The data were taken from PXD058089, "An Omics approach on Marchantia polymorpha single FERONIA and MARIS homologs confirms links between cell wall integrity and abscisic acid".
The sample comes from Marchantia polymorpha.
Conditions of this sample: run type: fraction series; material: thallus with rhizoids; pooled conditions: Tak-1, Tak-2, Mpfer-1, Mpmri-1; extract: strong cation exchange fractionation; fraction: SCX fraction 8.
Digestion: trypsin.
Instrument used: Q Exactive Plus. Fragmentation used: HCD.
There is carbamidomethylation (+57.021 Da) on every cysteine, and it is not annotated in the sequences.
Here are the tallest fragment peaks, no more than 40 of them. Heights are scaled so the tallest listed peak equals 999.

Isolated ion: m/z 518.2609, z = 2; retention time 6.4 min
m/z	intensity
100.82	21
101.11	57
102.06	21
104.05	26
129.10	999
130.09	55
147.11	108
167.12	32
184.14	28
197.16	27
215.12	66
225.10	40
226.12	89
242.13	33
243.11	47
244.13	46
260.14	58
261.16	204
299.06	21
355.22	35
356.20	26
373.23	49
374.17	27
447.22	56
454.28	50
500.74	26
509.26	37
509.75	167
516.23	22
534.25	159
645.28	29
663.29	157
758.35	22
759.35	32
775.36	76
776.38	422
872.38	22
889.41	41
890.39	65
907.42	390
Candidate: KMLESGENK
Reliability: 0.99
Formula: C42H74N12O16S
Calculated mass: 1034.5066 Da
Mass error: +0.6 ppm
Bonds covered: 7 of 8
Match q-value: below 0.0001
Measured neutral mass: 1034.507 Da
Order not shown by the fragments: G6-E7
Ion assignments:
100.82	21	unknown
101.11	57	a1
102.06	21	imm E
104.05	26	imm M
129.10	999	y1-H2O
130.09	55	y1-NH3
147.11	108	y1
167.12	32	unknown
184.14	28	unknown
197.16	27	unknown
215.12	66	unknown
225.10	40	unknown
226.12	89	unknown
242.13	33	b2-H2O
243.11	47	b2-NH3
244.13	46	y2-NH3
260.14	58	b2
261.16	204	y2
299.06	21	unknown
355.22	35	b3-H2O
356.20	26	b3-NH3
373.23	49	b3
374.17	27	internal-MLE
447.22	56	y4
454.28	50	unknown
500.74	26	unknown
509.26	37	prec-H2O^2
509.75	167	prec-NH3^2
516.23	22	unknown
534.25	159	y5
645.28	29	y6-H2O
663.29	157	y6
758.35	22	unknown
759.35	32	y7-NH3
775.36	76	b7
776.38	422	y7
872.38	22	b8-NH3
889.41	41	b8
890.39	65	y8-NH3
907.42	390	y8